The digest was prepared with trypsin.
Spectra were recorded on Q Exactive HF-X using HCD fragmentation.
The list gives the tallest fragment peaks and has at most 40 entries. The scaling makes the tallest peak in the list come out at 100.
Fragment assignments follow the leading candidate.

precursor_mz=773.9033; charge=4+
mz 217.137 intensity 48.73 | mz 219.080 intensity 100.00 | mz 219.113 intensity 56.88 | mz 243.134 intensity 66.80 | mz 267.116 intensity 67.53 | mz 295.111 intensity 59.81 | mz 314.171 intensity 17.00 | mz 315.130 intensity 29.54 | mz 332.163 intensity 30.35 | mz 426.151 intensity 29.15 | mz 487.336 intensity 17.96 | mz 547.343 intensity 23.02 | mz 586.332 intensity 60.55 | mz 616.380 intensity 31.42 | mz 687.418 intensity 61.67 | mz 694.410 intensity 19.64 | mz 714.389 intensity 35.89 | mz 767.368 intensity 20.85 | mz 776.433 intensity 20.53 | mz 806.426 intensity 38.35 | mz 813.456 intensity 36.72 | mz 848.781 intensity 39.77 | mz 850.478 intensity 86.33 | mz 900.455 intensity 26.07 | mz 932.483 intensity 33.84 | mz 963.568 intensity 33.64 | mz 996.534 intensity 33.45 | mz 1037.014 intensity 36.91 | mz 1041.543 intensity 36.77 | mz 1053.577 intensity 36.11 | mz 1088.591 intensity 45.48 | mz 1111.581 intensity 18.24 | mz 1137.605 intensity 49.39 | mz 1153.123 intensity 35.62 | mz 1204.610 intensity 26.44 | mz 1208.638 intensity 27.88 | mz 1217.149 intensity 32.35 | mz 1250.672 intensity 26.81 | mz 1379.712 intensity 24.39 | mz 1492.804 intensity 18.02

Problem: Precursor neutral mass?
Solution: The calculation (m/z − 1.00728) × 4 returns 3091.584 Da.

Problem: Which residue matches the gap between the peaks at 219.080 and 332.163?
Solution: Observed difference: 113.083. Matching residue: leucine or isoleucine (L/I). Residue mass: 113.084.

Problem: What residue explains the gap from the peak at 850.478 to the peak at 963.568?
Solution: gap=113.090; residue=leucine or isoleucine (L/I); residue mass=113.084

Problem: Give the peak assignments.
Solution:
y4: 487.336
y5: 616.380
y6: 687.418
y7: 850.478
y8: 963.568
y11: 1250.672
y12: 1379.712
y13: 1492.804
y17^2+: 996.534
y19^2+: 1088.591
y20^2+: 1153.123
y21^2+: 1217.149
b2: 219.080
b3: 332.163
y21-NH3^2+: 1208.638
internal LEA: 314.171

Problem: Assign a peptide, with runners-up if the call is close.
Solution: SMLEAQQEALEELKLESAELYAEAIKR
Estimated confidence: confident, 99%